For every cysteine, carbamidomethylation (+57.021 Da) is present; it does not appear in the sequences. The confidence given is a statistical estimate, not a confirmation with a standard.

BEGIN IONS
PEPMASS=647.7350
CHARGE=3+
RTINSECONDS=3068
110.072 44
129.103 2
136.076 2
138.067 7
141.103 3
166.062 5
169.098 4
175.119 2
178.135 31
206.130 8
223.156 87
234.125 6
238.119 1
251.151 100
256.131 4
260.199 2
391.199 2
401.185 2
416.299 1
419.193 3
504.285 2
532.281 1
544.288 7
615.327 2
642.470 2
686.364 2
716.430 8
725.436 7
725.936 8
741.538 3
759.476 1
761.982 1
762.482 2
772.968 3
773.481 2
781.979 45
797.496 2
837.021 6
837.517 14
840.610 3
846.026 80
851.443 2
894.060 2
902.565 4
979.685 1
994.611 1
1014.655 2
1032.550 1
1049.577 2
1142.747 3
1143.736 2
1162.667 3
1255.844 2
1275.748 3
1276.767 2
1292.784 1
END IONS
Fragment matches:
  260.199 y2+
  416.299 y3+
  642.470 y5+
  741.538 y6+
  840.610 y7+
  761.982 y12++
  797.496 y13++
  846.026 y14++
  902.565 y15++
  251.151 b2+
  129.103 y1-H2O+
  979.685 y8-NH3+
  1142.747 y9-NH3+
  1255.844 y10-NH3+
  837.021 y14-H2O++
  837.517 y14-NH3++
  894.060 y15-NH3++
  223.156 a2+
  141.103 internal PA-CO
  169.098 internal PA
  238.119 internal PAS-H2O
  256.131 internal PAS
  419.193 internal PASY
  532.281 internal PASYL
  110.072 imm(H)
  136.076 imm(Y)
  762.482 y12++ isotope
Likeliest peptide: HLPASYLYRVVLLRLK (firm)
Elemental formula: C93H153N25O20
Theoretical neutral mass: 1940.1724 Da
Precursor mass error: +5.6 ppm
From protein: Raftlin-2 (RFTN2, Q52LD8)
Protein's organism: Homo sapiens
Order not fixed by the main ion series: S5-R9, L15-K16

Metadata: The sample derives from Homo sapiens. Proteins were proteolysed with trypsin. Ions fragmented via HCD.